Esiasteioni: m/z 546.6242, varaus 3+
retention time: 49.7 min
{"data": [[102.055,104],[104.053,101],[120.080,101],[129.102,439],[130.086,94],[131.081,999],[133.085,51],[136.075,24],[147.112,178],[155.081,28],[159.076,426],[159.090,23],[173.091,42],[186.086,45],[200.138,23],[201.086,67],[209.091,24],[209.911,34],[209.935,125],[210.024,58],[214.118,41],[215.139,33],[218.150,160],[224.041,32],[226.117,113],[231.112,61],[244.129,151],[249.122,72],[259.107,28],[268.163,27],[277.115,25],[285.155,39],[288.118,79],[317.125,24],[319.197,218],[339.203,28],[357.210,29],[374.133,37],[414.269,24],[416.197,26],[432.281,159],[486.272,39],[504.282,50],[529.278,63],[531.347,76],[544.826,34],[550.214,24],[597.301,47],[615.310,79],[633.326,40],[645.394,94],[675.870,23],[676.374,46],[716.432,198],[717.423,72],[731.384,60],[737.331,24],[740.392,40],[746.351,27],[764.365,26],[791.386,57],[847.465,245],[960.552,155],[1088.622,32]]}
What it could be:
1. SAEFDKLMANVLTAK, probability 0.99
Elemental formula: C72H120N18O23S
Monoisotopic mass: 1636.8494 Da
Share of listed intensity explained: 81%
Cleavages seen: 12 of 14
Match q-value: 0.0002
Measured neutral mass: 1636.851 Da
Order taken from the database: S1-A2, F4-D5
Annotated peaks:
m/z 102.055: Imm-E
m/z 104.053: Imm-M
m/z 120.080: Imm-F
m/z 129.102: y1-H2O
m/z 130.086: y1-NH3
m/z 131.081: a2
m/z 147.112: y1
m/z 155.081: int. TA-H2O
m/z 159.076: b2
m/z 173.091: int. TA
m/z 186.086: int. AN
m/z 200.138: y2-H2O
m/z 201.086: int. AE
m/z 214.118: int. NV
m/z 215.139: int. LT
m/z 218.150: y2
m/z 244.129: int. DK
m/z 249.122: int. EF-CO
m/z 259.107: int. EF-H2O
m/z 277.115: int. EF
m/z 285.155: int. ANV
m/z 288.118: b3
m/z 317.125: int. MAN
m/z 319.197: y3
m/z 357.210: int. DKL
m/z 414.269: y4-H2O
m/z 416.197: int. MANV
m/z 432.281: y4
m/z 504.282: int. FDKL
m/z 531.347: y5
m/z 544.826: y10 2+
m/z 550.214: b5
m/z 645.394: y6
m/z 675.870: y12 2+
m/z 716.432: y7
m/z 731.384: y13-H2O 2+
m/z 740.392: y13 2+
m/z 791.386: b7
m/z 847.465: y8
m/z 960.552: y9

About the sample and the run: Protein digestion was performed with trypsin. Analysis was carried out on Q Exactive HF.